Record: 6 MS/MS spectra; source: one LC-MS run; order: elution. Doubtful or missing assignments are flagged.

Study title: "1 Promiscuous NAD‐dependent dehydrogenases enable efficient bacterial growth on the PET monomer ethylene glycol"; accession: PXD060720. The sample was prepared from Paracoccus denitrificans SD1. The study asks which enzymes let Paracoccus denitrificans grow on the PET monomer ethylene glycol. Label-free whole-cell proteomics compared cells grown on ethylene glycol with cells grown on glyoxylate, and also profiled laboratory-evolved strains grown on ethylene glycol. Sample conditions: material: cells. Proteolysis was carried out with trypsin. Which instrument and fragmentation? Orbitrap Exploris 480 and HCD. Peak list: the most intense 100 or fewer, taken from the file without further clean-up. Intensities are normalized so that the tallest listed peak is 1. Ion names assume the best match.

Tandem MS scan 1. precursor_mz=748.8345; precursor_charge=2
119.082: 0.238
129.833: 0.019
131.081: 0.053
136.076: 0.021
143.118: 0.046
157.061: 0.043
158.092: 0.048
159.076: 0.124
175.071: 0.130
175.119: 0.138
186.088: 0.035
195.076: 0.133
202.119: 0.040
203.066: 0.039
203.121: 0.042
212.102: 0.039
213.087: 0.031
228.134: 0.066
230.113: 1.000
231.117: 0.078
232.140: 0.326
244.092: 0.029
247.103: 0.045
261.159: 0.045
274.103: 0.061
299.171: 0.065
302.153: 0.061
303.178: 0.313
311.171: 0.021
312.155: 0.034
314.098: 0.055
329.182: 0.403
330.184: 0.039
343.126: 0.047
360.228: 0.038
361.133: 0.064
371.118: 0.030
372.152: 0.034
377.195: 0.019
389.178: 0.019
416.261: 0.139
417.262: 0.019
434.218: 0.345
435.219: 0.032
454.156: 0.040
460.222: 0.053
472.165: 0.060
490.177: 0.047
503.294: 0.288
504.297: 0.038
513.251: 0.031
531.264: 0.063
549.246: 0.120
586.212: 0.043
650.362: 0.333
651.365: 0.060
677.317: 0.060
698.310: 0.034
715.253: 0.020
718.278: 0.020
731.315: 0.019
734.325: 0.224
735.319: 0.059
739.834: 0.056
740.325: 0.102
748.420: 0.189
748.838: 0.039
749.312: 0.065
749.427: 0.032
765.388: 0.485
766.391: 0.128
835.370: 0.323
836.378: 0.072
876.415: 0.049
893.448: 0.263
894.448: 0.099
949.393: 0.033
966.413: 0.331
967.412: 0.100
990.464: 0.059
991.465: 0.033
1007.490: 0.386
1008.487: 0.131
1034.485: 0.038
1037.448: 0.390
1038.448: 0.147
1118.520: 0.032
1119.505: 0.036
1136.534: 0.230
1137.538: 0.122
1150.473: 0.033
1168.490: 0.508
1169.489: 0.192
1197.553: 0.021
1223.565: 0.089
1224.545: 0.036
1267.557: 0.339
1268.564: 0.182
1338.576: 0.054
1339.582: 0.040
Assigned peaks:
y1 175.119
y2 232.140
y3 303.178
y4 416.261
y5 503.294
y6 650.362
y7 765.388
y8 893.448
y9 1007.490
y10 1136.534
y11 1223.565
y13 2+ 698.310
b2 159.076
b3 274.103
b4 361.133
b5 490.177
y1-NH3 158.092
y8-NH3 876.415
y9-NH3 990.464
y10-H2O 1118.520
y10-NH3 1119.505
b4-H2O 343.126
b5-H2O 472.165
b6-H2O 586.212
b7-NH3 715.253
a2 131.081
precursor-H2O 2+ 739.834
precursor-NH3 2+ 740.325
precursor 2+ 748.838
internal SLAG 329.182
internal ENQ 372.152
internal SLAG isotope 330.184
y4 isotope 417.262
y5 isotope 504.297
y6 isotope 651.365
y7 isotope 766.391
y8 isotope 894.448
y9-NH3 isotope 991.465
y9 isotope 1008.487
y10 isotope 1137.538
Candidate sequences: {"TGN(+0.98)SENQDFSLAGR": "99%"}

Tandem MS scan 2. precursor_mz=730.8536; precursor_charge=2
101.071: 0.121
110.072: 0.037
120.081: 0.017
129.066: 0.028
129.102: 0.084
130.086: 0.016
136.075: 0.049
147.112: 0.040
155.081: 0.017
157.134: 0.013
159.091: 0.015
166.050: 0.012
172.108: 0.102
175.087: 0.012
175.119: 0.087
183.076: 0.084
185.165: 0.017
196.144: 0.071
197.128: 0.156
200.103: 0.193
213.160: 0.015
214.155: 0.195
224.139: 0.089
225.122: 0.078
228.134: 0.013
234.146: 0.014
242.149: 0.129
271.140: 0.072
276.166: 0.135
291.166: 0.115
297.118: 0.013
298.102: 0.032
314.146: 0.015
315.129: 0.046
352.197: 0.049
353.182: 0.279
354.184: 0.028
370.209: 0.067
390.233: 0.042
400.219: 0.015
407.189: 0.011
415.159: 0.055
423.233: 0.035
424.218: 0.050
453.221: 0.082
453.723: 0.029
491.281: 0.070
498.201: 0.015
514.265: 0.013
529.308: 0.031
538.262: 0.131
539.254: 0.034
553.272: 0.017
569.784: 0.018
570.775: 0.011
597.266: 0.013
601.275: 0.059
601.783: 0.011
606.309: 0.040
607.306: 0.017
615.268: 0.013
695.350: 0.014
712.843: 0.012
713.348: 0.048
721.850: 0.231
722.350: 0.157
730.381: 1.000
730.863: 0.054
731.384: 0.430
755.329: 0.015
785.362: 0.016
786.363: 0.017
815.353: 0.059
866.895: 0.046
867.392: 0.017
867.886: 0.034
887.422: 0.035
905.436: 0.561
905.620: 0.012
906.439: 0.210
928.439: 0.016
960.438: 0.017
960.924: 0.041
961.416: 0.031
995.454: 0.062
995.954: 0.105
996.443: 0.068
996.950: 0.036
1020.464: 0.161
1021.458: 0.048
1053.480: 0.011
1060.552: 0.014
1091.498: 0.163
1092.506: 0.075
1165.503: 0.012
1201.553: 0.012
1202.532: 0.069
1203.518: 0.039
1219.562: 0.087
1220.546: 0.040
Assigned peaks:
y1 147.112
y2 234.146
y3 291.166
y4 390.233
y5 491.281
y6 606.309
y8 905.436
y8 2+ 453.221
y9 1020.464
y10 1091.498
y11 1219.562
b2 242.149
b3 370.209
y1-H2O 129.102
y1-NH3 130.086
y8-H2O 887.422
y11-H2O 1201.553
y11-NH3 1202.532
y11-H2O 2+ 601.275
b2-H2O 224.139
b2-NH3 225.122
b3-H2O 352.197
b3-NH3 353.182
b4-H2O 423.233
b4-NH3 424.218
b5-H2O 538.262
a1 101.071
a2 214.155
precursor-H2O 2+ 721.850
internal QA-CO 172.108
internal QA 200.103
internal QAD 315.129
internal DPW(+15.99) 415.159
W immonium 159.091
b3-NH3 isotope 354.184
y8 2+ isotope 453.723
y11-H2O 2+ isotope 601.783
precursor-H2O 2+ isotope 722.350
y8 isotope 906.439
y9 isotope 1021.458
y10 isotope 1092.506
Candidate sequences: {"QLQADPW(+15.99)DTVGSK": "70%", "other": "30%"}

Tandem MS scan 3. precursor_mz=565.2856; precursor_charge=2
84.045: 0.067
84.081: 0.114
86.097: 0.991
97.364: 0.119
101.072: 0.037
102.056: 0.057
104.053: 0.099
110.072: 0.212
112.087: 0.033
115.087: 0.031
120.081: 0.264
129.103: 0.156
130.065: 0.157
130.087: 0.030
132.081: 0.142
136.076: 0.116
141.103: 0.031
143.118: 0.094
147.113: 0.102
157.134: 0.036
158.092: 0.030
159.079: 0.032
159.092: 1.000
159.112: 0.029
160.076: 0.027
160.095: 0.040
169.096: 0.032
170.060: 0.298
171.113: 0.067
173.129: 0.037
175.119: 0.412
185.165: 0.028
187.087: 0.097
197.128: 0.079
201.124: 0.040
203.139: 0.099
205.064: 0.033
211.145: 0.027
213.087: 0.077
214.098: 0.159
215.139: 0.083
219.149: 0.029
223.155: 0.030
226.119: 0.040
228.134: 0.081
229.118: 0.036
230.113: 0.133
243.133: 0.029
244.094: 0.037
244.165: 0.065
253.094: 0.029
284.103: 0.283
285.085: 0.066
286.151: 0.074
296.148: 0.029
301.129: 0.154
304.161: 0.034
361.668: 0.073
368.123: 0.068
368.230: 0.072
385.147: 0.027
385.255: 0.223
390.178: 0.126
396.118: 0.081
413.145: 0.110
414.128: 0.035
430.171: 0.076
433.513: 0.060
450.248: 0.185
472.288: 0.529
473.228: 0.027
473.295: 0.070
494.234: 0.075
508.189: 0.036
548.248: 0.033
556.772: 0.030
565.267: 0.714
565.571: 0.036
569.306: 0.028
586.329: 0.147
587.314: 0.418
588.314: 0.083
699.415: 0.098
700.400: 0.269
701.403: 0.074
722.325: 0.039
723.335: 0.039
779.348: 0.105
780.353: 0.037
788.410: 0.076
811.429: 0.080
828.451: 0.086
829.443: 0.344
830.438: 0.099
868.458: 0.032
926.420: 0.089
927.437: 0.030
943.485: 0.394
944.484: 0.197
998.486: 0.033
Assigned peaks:
y1 175.119
y3 385.255
y4 472.288
y5 587.314
y6 700.400
y7 829.443
y8 943.485
b2 301.129
b3 430.171
y1-NH3 158.092
y3-NH3 368.230
y4-NH3 2+ 228.134
y5-H2O 569.306
y7-H2O 811.429
b2-NH3 284.103
b3-NH3 413.145
precursor-NH3 2+ 556.772
internal LN(+0.98)-CO 201.124
internal PL 211.145
internal EL-CO 215.139
internal LN(+0.98) 229.118
internal EL 243.133
internal NE 244.094
E-H2O immonium 84.045
L/I immonium 86.097
E immonium 102.056
R-NH3 immonium 112.087
W immonium 159.092
W immonium isotope 160.095
y4 isotope 473.295
y5 isotope 588.314
y6 isotope 701.403
y8 isotope 944.484
Candidate sequences: {"WNELN(+0.98)SPLR": "99%"}

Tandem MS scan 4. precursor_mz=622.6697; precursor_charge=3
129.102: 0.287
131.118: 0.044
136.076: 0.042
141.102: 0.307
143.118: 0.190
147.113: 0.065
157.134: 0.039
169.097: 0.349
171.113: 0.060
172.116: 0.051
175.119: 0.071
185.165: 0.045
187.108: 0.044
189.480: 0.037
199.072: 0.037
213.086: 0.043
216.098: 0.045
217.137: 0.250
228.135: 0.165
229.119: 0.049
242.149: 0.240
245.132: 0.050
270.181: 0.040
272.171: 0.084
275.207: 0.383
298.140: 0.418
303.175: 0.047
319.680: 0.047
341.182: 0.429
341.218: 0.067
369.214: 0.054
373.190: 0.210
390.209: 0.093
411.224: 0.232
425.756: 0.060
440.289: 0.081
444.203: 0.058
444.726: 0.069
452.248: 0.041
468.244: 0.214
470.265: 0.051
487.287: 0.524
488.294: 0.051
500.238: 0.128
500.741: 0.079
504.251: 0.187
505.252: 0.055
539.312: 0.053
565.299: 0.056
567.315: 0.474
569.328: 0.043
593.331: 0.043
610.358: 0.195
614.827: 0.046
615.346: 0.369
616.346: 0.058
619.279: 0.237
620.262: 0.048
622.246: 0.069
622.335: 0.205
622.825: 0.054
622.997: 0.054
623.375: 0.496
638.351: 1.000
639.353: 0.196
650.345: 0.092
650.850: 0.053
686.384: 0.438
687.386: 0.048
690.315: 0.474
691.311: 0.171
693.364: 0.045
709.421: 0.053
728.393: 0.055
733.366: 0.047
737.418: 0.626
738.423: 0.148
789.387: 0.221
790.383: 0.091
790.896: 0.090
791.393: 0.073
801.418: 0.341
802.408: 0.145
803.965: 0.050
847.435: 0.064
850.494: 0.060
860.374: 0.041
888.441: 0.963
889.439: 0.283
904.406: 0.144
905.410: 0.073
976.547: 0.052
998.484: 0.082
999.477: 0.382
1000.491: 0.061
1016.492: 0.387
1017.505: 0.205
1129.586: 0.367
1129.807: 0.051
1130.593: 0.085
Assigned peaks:
y1 147.113
y2 275.207
y4 487.287
y6 615.346
y7 686.384
y8 801.418
y9 888.441
y9 2+ 444.726
y10 1016.492
y11 1129.586
y11 2+ 565.299
y12 2+ 614.827
y13 2+ 650.345
y15 2+ 728.393
b2 169.097
b3 298.140
b4 411.224
b5 468.244
b6 567.315
b7 638.351
b8 737.418
b9 850.494
y1-H2O 129.102
y3-NH3 2+ 187.108
y4-NH3 470.265
y10-H2O 998.484
y10-NH3 999.477
y10-NH3 2+ 500.238
a2 141.102
a7 610.358
a8 709.421
internal LG-CO 143.118
internal LG 171.113
internal PD 213.086
internal QS 216.098
internal GVA 228.135
internal LQ 242.149
internal LGV 270.181
internal PDK 341.182
internal VLQ 341.218
y4 isotope 488.294
y10-NH3 2+ isotope 500.741
y6 isotope 616.346
b7 isotope 639.353
y13 2+ isotope 650.850
y7 isotope 687.386
b8 isotope 738.423
y9 isotope 889.439
y11 isotope 1130.593
Candidate sequences: {"PAELGVAVLQSDAGAPDKK": "99%"}

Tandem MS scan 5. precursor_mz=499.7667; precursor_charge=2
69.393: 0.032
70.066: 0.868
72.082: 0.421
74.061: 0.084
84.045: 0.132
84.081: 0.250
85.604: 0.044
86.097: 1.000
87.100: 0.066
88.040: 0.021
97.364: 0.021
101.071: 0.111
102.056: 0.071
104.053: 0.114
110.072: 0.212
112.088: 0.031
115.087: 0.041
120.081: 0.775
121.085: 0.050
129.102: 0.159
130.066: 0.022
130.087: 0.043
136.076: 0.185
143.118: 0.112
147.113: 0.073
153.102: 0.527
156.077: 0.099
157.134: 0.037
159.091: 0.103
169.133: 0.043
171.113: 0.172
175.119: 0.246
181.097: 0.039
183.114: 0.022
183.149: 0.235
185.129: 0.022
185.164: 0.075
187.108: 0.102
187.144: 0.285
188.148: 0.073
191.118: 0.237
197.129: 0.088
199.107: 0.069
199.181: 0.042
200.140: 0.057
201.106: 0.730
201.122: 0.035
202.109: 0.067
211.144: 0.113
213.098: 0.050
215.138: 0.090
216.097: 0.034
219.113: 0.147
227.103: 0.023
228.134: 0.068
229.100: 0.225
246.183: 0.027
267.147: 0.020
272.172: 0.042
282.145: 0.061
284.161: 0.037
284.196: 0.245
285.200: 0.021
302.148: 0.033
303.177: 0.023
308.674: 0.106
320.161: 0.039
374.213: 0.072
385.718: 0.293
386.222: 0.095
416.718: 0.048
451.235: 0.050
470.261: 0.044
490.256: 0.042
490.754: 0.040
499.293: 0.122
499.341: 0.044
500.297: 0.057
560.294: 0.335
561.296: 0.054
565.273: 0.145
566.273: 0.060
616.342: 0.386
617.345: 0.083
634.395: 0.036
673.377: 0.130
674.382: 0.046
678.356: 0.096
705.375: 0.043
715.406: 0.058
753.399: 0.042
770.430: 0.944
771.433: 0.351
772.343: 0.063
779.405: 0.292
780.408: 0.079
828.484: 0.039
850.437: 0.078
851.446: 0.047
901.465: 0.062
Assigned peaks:
y1 175.119
y2 303.177
y3 374.213
y4 560.294
y5 673.377
y6 770.430
y6 2+ 385.718
y7 901.465
y7 2+ 451.235
b2 229.100
y6-NH3 753.399
a2 201.106
internal PL-CO 183.149
internal PL 211.144
P immonium 70.066
Q-NH3 immonium 84.045
L/I immonium 86.097
Q immonium 101.071
M immonium 104.053
R-NH3 immonium 112.088
W immonium 159.091
L/I immonium isotope 87.100
a2 isotope 202.109
y6 2+ isotope 386.222
y4 isotope 561.296
y5 isotope 674.382
y6 isotope 771.433
Candidate sequences: {"PMPLWAQR": "99%"}

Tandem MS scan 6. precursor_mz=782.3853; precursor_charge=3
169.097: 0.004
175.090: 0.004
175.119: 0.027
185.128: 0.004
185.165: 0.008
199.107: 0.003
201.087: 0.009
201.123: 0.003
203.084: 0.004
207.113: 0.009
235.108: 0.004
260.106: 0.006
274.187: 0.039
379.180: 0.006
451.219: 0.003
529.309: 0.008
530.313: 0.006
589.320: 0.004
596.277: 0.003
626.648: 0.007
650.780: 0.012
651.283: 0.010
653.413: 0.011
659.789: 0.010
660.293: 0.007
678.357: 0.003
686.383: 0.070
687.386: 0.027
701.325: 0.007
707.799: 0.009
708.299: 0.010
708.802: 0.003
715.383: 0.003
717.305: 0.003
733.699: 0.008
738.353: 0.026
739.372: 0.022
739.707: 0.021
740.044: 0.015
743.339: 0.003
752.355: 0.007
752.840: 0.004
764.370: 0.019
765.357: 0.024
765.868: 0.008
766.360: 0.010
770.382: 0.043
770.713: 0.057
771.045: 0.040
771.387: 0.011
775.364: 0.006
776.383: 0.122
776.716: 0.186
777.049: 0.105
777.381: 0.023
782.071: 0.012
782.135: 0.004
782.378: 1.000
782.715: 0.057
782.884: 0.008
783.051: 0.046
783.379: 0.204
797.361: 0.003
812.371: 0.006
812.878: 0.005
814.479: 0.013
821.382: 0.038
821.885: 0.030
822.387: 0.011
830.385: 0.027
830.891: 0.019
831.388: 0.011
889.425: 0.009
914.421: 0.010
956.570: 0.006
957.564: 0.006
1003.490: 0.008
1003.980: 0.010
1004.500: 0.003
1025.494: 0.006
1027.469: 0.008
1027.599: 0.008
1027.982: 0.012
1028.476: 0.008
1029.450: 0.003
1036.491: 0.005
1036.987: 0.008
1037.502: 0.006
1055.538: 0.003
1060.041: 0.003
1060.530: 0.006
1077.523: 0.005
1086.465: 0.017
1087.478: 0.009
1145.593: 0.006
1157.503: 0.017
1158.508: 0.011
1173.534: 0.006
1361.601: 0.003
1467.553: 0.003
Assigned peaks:
y1 175.119
y2 274.187
y5 589.320
y6 686.383
y7 814.479
y9 1027.599
y15 2+ 889.425
y17 2+ 1003.490
y18 2+ 1060.041
y19 3+ 739.372
b11 2+ 659.789
b14 2+ 830.385
b18 2+ 1036.491
y13-H2O 2+ 738.353
b4-H2O 451.219
b11-H2O 2+ 650.780
b12-H2O 2+ 707.799
b12-NH3 2+ 708.299
b14-H2O 2+ 821.382
b18-H2O 2+ 1027.469
b18-NH3 2+ 1027.982
b19-NH3 2+ 1077.523
a2 199.107
precursor-H2O 3+ 776.383
internal AL 185.128
b11-H2O 2+ isotope 651.283
b11 2+ isotope 660.293
y6 isotope 687.386
b12-NH3 2+ isotope 708.802
y19 3+ isotope 739.707
y19 3+ 2nd isotope 740.044
precursor-H2O 3+ isotope 776.716
precursor-H2O 3+ 2nd isotope 777.049
precursor-H2O 3+ 3rd isotope 777.381
b14-H2O 2+ isotope 821.885
b14-H2O 2+ 2nd isotope 822.387
b14 2+ isotope 830.891
b14 2+ 2nd isotope 831.388
b18-NH3 2+ isotope 1028.476
b18 2+ isotope 1036.987
Candidate sequences: {"EPIEVFHEALDNVKPSVEVR, carrying a calcium ion in place of two protons (+37.947 Da) at an undetermined site": "90%"}